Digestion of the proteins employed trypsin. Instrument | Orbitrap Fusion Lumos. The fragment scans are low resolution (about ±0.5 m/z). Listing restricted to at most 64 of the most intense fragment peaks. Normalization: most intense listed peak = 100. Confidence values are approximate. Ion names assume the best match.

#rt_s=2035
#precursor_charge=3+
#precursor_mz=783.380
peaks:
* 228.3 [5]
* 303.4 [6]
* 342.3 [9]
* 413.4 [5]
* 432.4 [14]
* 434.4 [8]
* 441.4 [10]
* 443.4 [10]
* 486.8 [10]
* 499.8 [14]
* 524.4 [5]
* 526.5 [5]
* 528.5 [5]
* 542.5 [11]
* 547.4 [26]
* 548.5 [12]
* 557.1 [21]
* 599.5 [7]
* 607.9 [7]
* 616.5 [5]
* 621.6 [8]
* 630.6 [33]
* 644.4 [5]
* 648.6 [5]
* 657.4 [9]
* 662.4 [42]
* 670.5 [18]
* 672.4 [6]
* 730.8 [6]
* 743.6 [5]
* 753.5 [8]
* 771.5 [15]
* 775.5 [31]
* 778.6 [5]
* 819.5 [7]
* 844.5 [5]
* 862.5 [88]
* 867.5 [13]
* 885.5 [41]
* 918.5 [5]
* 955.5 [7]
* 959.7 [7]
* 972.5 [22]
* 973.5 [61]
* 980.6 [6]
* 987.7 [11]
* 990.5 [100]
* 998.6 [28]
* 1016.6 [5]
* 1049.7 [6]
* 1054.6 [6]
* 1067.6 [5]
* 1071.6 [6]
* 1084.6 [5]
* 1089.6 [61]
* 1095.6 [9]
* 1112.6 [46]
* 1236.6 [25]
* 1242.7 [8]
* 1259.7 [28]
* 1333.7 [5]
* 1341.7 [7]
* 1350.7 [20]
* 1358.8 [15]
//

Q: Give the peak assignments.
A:
mz,ion
303.4,y(3)
432.4,y(4)
547.4,y(5)
662.4,y(6)
775.5,y(7)
862.5,y(8)
990.5,y(9)
1089.6,y(10)
1236.6,y(11)
1350.7,y(12)
342.3,b(3)
441.4,b(4)
542.5,b(5)
599.5,b(6)
670.5,b(7)
771.5,b(8)
885.5,b(9)
443.4,b(9)++
998.6,b(10)
499.8,b(10)++
1112.6,b(11)
557.1,b(11)++
1259.7,b(12)
630.6,b(12)++
1358.8,b(13)
644.4,y(6)-H2O
972.5,y(9)-H2O
973.5,y(9)-NH3
1071.6,y(10)-H2O
1333.7,y(12)-NH3
524.4,b(5)-H2O
753.5,b(8)-H2O
867.5,b(9)-H2O
980.6,b(10)-H2O
1095.6,b(11)-NH3
1242.7,b(12)-NH3
621.6,b(12)-H2O++
1341.7,b(13)-NH3
778.6,b(15)-H2O++
548.5,y(5) M+1

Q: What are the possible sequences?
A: FGHVTGATNLNFVQSIDDEAGR 99%

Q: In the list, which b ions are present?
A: b3, b4, b5, b6, b7, b8, b9, b10, b11, b12 and b13.

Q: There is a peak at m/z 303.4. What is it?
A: The annotation at m/z 303.4 is y(3), which stands for the last 3 residues (AGR), charge 1+.